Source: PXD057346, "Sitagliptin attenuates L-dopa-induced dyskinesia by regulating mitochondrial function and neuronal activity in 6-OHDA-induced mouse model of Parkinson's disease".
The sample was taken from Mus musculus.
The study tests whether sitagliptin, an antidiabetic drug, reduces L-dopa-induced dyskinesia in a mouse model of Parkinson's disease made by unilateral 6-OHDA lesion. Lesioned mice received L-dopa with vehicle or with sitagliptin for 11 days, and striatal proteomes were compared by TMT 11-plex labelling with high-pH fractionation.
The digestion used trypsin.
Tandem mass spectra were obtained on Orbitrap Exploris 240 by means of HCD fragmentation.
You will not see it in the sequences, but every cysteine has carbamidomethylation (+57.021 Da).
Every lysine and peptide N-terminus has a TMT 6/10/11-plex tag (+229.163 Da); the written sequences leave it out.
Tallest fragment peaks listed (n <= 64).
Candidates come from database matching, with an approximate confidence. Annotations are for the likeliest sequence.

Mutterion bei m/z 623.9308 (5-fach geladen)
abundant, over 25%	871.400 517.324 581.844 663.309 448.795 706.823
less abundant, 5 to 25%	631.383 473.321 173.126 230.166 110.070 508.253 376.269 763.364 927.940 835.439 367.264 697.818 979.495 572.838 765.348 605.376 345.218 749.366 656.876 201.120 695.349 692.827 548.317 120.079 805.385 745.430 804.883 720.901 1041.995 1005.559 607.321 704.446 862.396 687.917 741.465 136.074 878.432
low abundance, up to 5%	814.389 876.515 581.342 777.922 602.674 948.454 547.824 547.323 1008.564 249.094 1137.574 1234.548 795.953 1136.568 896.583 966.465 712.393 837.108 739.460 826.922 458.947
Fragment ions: 376.27 (y1 +K), 367.26 (y2^2 +K), 896.58 (y3 +Y), 448.80 (y3^2), 517.32 (y4^2 +H), 345.22 (y4^3), 581.84 (y5^2 +E), 631.38 (y6^2 +V), 687.92 (y7^2 +L), 458.95 (y7^3), 745.43 (y8^2 +D), 795.95 (y9^2 +T), 837.11 (y18^3), 508.25 (b2 +YD), 607.32 (b3 +V), 663.31 (b10^2), 706.82 (b11^2 +S), 763.36 (b12^2 +L), 871.40 (b14^2 +TD), 927.94 (b15^2 +L), 1042.00 (b17^2 +VE), 572.84 (y5-18^2), 697.82 (b11-18^2), 804.88 (b13-18^2), 862.40 (b14-18^2), 173.13 (internal SL-28), 201.12 (internal SL), 110.07 (imm(H)), 120.08 (imm(F)), 136.07 (imm(Y)), 230.17 (cleaved tag), 805.39 (b13-18^2 isotope)
Leading candidate: YDVGGGERFDSLTDLVEHYKK (prob. 99%)
Theoretical neutral mass: 3114.6594 Da; Precursor mass error: -13.4 ppm; Cleavages seen: 13 of 20; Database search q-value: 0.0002; Source protein: Tyrosine-protein phosphatase non-receptor type 11 (Ptpn11, P35235); Residues: 179-199; Protein's organism: Mus musculus